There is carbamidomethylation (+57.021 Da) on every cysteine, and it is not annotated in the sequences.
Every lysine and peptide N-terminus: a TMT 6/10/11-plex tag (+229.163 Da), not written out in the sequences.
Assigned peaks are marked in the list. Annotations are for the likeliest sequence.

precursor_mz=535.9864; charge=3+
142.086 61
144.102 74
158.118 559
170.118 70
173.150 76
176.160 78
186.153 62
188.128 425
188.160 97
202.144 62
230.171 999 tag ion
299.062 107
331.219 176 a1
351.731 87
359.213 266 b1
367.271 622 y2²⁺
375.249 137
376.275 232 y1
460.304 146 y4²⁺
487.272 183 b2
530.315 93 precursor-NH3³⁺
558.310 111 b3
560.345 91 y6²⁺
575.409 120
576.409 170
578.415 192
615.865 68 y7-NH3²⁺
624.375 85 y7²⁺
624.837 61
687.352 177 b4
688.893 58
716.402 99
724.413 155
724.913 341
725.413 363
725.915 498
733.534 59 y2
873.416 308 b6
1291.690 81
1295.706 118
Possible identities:
1. EQAEADKK | confident
Matched intensity: 47% | Measured neutral mass: 1604.937 Da | Peptide ends: one end was not made by the enzyme | Order not shown by the fragments: A5-D6

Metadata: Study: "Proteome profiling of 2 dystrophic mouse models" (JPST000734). Organism of origin: Mus musculus. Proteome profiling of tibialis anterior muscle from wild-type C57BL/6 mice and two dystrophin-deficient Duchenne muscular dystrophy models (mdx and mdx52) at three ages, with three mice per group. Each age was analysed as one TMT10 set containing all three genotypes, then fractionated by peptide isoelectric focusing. Experimental condition: strain: C57BL/6 background; material: tibialis anterior muscle; health: mixed: healthy and Duchenne muscular dystrophy models; time: 80 weeks of age; multiplexed genotypes: wild type, mdx, mdx52 (3 mice each); fraction: IEF fraction 62. The proteins had been digested by trypsin. Acquisition: HCD on Q Exactive.